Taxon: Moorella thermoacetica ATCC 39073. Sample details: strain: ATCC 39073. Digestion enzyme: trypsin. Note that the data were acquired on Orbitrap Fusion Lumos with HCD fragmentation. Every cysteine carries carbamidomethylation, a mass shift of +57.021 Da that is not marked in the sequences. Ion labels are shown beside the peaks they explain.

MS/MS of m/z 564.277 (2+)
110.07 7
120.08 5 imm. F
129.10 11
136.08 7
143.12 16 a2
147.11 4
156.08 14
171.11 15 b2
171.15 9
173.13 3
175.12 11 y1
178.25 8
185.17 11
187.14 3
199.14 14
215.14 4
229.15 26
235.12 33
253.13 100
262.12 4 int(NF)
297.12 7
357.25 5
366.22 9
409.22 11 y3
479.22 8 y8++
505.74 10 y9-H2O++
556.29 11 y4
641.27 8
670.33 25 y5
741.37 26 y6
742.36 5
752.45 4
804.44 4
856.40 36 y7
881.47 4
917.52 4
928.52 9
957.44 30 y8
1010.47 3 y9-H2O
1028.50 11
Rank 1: VATN(deam)ANFSFR (prob. 0.99)
PTMs: deamidation on N4
Formula: C50H74N14O16
Intensity explained: 40%
Observed mass: 1126.539 Da
Stretches of unproven order: V1-A2, S8-F9